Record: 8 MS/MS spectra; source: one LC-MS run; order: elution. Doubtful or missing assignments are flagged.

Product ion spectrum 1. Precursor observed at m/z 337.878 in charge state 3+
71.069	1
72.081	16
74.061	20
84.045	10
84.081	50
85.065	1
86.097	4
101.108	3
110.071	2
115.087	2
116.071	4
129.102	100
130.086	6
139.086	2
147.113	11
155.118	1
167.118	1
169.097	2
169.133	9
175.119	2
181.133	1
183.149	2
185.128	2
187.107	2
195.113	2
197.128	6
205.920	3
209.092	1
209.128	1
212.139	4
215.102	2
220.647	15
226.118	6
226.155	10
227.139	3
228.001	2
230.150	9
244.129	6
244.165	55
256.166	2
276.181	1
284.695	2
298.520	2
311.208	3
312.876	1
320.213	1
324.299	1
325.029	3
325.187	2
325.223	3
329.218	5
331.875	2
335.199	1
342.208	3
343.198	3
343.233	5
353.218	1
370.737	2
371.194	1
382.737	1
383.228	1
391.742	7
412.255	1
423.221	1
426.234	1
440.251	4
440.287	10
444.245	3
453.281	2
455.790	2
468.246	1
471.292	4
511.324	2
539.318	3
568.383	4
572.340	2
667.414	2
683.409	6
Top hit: KTPK(+42.01)TAVPK [98%]
Assignments:
129.10,y1-H2O
244.17,y2
84.08,imm. K-NH3
74.06,y1^2
72.08,imm. V
147.11,y1
226.16,y2-H2O
230.15,b2
391.74,y7^2
130.09,y1-NH3
343.23,y3
440.25,int. PK(+42.01)TA
212.14,b2-H2O
343.20,int. K(+42.01)TA
101.11,a1
325.22,y3-H2O
539.32,int. PK(+42.01)TAV
227.14,y2-NH3
325.19,int. K(+42.01)TA-H2O
331.88,p-H2O^3
667.41,y6-H2O
382.74,y7-H2O^2
335.20,b6^2
383.23,y7-NH3^2

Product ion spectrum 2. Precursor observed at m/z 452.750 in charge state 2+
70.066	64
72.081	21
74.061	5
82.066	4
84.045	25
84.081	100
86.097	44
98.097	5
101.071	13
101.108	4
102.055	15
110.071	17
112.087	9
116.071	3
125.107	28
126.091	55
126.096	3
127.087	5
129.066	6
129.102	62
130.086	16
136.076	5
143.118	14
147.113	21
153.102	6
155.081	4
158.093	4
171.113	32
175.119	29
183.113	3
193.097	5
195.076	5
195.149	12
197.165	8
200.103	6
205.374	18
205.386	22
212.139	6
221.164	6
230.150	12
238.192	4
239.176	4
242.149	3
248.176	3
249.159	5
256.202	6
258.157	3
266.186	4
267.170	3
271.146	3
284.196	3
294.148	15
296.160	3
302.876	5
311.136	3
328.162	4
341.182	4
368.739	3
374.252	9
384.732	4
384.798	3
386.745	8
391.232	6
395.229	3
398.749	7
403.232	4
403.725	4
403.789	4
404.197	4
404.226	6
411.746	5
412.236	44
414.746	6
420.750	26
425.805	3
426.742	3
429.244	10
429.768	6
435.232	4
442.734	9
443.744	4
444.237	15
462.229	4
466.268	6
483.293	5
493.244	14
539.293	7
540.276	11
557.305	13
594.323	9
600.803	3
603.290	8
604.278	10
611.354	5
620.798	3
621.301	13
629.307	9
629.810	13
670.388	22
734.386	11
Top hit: (+42.01)-KLQAQM(+15.99)K [98%]
Assignments:
84.08,imm. K-NH3
129.10,y1-H2O
86.10,imm. L/I
171.11,b1
420.75,p-CH4SO^2
84.05,imm. Q-NH3
670.39,y6-CH4SO
147.11,y1
130.09,y1-NH3
444.24,p-NH3^2
294.15,y2
143.12,a1
493.24,y4
101.07,imm. Q
621.30,y5
557.31,y5-CH4SO
230.15,y2-CH4SO
734.39,y6
429.24,y4-CH4SO
604.28,y5-NH3
594.32,b5-NH3
466.27,b4-NH3
256.20,a2
483.29,b4
611.35,b5
443.74,p-H2O^2
328.16,int. QAQ
101.11,imm. K
266.19,b2-H2O
404.20,y3-H2O
267.17,b2-NH3
395.23,b3-NH3
242.15,b4^2
284.20,b2

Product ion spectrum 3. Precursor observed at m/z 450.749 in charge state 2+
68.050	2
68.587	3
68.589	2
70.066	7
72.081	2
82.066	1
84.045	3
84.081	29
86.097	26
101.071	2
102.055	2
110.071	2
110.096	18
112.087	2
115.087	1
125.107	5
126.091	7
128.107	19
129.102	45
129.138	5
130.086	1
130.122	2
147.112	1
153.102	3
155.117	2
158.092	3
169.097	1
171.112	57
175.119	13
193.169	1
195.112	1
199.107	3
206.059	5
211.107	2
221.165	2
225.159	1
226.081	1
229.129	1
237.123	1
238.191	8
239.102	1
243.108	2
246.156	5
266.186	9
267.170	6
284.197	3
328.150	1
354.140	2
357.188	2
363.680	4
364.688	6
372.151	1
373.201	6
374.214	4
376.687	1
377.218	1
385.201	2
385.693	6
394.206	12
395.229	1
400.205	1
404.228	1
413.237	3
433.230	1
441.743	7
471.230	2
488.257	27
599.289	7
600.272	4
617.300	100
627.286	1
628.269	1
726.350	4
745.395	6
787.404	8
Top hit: (+42.01)-LKENQAR [60%] or LK(+42.01)ENQAR [35%]
Same sequence; the site is what is uncertain.
Assignments (best match):
617.30,y5
84.08,imm. K-NH3
488.26,y4
86.10,imm. L/I
128.11,a1
175.12,y1
266.19,b2-H2O
599.29,y5-H2O
441.74,p-H2O^2
267.17,b2-NH3
364.69,y6-NH3^2
745.40,y6
373.20,y6^2
246.16,y2
600.27,y5-NH3
374.21,y3
84.05,imm. E-H2O
158.09,y1-NH3
413.24,b3
284.20,b2
471.23,y4-NH3
354.14,int. ENQ-H2O
102.06,imm. E
357.19,y3-NH3
101.07,imm. Q
112.09,imm. R-NH3
243.11,int. NQ
229.13,y2-NH3
372.15,int. ENQ
395.23,b3-H2O

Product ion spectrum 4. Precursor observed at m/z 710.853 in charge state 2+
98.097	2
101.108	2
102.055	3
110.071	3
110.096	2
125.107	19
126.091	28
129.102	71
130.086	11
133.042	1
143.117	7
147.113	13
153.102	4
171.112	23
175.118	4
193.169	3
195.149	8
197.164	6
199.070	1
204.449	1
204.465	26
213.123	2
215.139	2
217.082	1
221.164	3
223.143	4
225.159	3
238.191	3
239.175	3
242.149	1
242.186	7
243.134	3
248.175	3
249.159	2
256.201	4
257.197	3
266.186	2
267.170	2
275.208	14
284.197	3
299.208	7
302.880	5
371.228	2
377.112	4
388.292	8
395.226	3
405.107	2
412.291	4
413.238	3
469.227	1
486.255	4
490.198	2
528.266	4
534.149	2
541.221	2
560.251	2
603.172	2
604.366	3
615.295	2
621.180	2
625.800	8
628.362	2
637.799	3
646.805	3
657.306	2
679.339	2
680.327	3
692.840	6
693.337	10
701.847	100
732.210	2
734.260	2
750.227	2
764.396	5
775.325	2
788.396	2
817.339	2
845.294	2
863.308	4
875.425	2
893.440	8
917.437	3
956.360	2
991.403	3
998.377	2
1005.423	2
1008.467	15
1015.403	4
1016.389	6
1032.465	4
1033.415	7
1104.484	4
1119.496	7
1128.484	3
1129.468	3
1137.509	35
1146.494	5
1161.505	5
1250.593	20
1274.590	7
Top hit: (+42.01)-KLEDEC(+57.02)SELKK [99%]
Assignments:
701.85,p-H2O^2
129.10,y1-H2O
1137.51,y9
171.11,b1
1250.59,y10
1008.47,y8
275.21,y2
147.11,y1
130.09,y1-NH3
893.44,y7
388.29,y3
625.80,y10^2
1274.59,b10
242.19,int. LK
1033.42,b8
1119.50,y9-H2O
143.12,a1
1016.39,b8-NH3
1146.49,b9
764.40,y6
528.27,b4
1015.40,b8-H2O
377.11,int. EC(+57.02)S
256.20,a2
637.80,b10^2
257.20,y2-H2O
413.24,b3
1128.48,b9-H2O
604.37,y5
102.06,imm. E
284.20,b2
1129.47,b9-NH3
395.23,b3-H2O
243.13,int. LE
266.19,b2-H2O
215.14,int. LE-CO
101.11,imm. K
405.11,int. DEC(+57.02)
657.31,b5
267.17,b2-NH3
817.34,b6
371.23,int. ELK
875.43,y7-H2O
560.25,y9-H2O^2
490.20,int. C(+57.02)SEL
534.15,int. EDEC(+57.02)
1005.42,a8
217.08,int. SE
199.07,int. SE-H2O
133.04,imm. C(cam)

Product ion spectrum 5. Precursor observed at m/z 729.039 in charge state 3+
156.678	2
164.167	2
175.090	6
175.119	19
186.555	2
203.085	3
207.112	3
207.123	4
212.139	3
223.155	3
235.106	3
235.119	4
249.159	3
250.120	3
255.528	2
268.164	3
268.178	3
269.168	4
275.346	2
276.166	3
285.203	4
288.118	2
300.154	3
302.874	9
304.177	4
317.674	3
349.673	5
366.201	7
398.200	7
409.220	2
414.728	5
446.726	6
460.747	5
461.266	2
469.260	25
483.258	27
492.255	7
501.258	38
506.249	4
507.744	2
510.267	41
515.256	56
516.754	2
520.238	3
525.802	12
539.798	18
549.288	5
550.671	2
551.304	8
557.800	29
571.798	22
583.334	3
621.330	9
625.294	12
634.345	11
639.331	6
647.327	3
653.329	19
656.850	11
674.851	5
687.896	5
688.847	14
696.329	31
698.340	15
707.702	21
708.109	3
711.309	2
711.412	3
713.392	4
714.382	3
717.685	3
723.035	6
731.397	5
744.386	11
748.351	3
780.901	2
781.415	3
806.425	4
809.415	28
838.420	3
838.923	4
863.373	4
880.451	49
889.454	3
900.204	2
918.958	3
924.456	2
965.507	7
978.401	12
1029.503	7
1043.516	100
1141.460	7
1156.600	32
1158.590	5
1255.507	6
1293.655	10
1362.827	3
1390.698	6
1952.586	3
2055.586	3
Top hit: KRHEM(+15.99)PPHIYAIADTAYR [99%]
Assignments:
1043.52,y9
515.26,b8^2
880.45,y8
510.27,y4
1156.60,y10
696.33,y6
809.42,y7
571.80,b9^2
707.70,p-CH4SO^3
175.12,y1
653.33,b10^2
698.34,b5
688.85,b11^2
625.29,y5
744.39,y13^2
634.35,b5-CH4SO
1293.66,y11
551.30,b4
965.51,b8-CH4SO
492.26,y4-H2O
1029.50,b8
398.20,b6^2
446.73,b7^2
723.04,p-H2O^3
1390.70,y12
349.67,b5^2
731.40,b6-CH4SO
285.20,b2
838.92,b14^2 isotope
506.25,b8-H2O^2
235.12,int. PH
207.12,int. PH-CO
235.11,int. YA
207.11,int. YA-CO
647.33,y11^2
268.18,b2-NH3
838.42,b14^2
300.15,int. IAD
924.46,b16^2
780.90,b13^2
288.12,int. ADT
409.22,y3

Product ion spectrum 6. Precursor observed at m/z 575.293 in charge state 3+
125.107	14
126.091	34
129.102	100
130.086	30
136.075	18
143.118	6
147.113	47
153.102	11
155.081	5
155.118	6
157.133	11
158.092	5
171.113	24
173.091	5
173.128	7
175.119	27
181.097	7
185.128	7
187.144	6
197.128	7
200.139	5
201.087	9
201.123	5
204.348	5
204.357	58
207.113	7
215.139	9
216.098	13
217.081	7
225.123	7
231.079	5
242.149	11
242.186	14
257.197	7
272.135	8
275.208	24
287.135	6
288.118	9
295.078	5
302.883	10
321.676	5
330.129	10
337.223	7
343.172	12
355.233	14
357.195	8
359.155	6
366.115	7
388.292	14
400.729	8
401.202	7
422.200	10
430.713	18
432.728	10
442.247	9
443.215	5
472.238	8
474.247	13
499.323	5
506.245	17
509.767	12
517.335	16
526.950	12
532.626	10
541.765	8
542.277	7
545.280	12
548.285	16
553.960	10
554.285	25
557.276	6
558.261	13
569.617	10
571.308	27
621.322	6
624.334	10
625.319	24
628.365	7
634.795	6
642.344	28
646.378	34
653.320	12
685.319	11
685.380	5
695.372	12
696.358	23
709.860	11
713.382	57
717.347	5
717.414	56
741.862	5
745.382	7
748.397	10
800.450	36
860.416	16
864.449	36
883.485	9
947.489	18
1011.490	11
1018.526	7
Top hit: (+42.01)-KAITDAAM(+15.99)M(+15.99)AEELKK [99%]
Assignments:
129.10,y1-H2O
713.38,b7
717.41,y6
147.11,y1
800.45,y7-CH4SO
864.45,y7
646.38,y5
130.09,y1-NH3
642.34,b6
571.31,b5
554.29,b5-NH3
275.21,y2
625.32,b6-NH3
171.11,b1
696.36,b7-NH3
947.49,y8-CH4SO
430.71,b8^2
506.25,y8^2
517.34,y4
860.42,b8
388.29,y3
355.23,b3
242.19,int. LK
474.25,y8-CH4SO^2
509.77,y9-CH4SO^2
695.37,b7-H2O
653.32,y12-CH4SO^2
709.86,y13-CH4SO^2
157.13,int. AI-CO
685.32,y12^2
1011.49,y8
242.15,b2
569.62,p-NH3^3
624.33,b6-H2O
553.96,p-CH4SO^3
330.13,int. AEE
422.20,b8-NH3^2
432.73,y7^2
215.14,int. IT
288.12,int. TDA
201.09,int. AE
357.20,b7^2
400.73,y7-CH4SO^2
541.77,y9^2
628.37,y5-H2O
197.13,int. IT-H2O
225.12,b2-NH3
257.20,y2-H2O
185.13,int. AI
1018.53,y9-CH4SO
217.08,int. TD
337.22,b3-H2O
401.20,int. AITD
366.12,int. AM(+15.99)M(+15.99)
634.80,y11^2
143.12,a1
359.16,int. TDAA
187.14,int. IT-CO
321.68,b6^2
295.08,int. M(+15.99)M(+15.99)
443.22,int. AEEL
173.09,int. AE-CO
741.86,y13^2
499.32,y4-H2O

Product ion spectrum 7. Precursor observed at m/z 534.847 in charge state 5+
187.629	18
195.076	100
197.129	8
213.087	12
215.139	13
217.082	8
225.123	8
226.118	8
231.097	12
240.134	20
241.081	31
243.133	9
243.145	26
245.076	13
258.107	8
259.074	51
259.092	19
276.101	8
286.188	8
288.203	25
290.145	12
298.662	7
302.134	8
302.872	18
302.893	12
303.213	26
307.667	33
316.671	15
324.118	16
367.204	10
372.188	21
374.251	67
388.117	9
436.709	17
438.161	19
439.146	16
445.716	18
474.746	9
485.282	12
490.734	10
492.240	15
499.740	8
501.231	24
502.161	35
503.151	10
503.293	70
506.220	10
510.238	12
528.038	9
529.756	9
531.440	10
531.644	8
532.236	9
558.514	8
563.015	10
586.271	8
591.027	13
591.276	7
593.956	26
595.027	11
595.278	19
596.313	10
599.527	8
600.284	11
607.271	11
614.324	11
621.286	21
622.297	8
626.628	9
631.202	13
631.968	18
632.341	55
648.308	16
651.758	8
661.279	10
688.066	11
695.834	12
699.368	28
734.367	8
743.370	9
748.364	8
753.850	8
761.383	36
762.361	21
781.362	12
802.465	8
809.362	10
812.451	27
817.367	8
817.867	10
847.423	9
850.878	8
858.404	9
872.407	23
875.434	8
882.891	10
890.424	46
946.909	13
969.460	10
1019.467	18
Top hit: QM(+15.99)EDEKNSFREQLEEEEEAKR [99%]
Assignments:
503.29,y4
374.25,y3
632.34,y5
259.07,b2-NH3
890.42,y7
761.38,y6
502.16,b4-H2O
307.67,y5-H2O^2
241.08,int. EE-H2O
243.15,y4-H2O^2
593.96,y14^3
303.21,y2
501.23,y8-H2O^2
872.41,y7-H2O
372.19,y6-H2O^2
259.09,int. EE
187.63,y3^2
631.97,y15^3
445.72,y7^2
1019.47,y8
436.71,y7-H2O^2
316.67,y5^2
215.14,int. LE-CO
946.91,b15-NH3^2
631.20,b5-H2O
245.08,int. ED
485.28,y4-H2O
510.24,y8^2
231.10,int. EE-CO
614.32,y5-H2O
531.44,p-NH3^5
817.87,b13-NH3^2
503.15,b4-NH3
243.13,int. LE
743.37,y6-H2O
388.12,b3-NH3
531.64,p-NH3^5 isotope
286.19,y2-NH3
276.10,b2
258.11,int. EQ
225.12,int. LE-H2O
217.08,int. ED-CO
622.30,y10-NH3^2
817.37,b13-H2O^2

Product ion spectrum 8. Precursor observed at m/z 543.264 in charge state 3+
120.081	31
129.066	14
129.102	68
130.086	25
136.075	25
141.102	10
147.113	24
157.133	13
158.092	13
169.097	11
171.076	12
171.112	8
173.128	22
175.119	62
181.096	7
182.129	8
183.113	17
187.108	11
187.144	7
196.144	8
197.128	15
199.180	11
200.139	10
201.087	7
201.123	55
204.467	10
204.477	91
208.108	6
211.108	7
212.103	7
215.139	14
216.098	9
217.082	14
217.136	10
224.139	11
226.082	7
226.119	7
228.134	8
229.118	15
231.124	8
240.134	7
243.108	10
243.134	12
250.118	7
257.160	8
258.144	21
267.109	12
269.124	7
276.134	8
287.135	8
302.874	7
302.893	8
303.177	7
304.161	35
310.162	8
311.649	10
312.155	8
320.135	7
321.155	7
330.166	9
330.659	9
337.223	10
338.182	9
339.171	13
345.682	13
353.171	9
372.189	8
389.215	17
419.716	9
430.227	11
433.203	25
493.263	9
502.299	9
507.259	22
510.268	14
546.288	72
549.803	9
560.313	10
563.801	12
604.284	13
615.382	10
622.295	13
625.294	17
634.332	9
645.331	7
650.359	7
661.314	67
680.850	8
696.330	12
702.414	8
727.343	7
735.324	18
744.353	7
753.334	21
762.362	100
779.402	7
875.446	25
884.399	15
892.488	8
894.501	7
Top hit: NK(+42.01)HEAMITDLEER [90%] or (+42.01)-NKHEAMITDLEER [10%]
Same sequence; the site is what is uncertain.
Assignments (best match):
762.36,y6
546.29,y4
661.31,y5
175.12,y1
304.16,y2
875.45,y7
433.20,y3
753.33,b6
735.32,b6-H2O
604.28,b5-H2O
158.09,y1-NH3
622.30,b5
311.65,b5^2
330.17,int. ITD
312.16,int. ITD-H2O
257.16,a2
276.13,b4^2
287.14,y2-NH3
744.35,y6-H2O

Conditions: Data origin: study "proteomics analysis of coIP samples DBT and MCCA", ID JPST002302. Species: Mus musculus. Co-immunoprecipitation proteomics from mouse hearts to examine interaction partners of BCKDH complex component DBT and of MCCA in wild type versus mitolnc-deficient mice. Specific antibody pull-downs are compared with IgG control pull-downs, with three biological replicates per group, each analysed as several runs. Conditions of this sample: treatment: IgG control pull-down. Digestion enzyme: trypsin. Instrument: Q Exactive (fragmentation by HCD).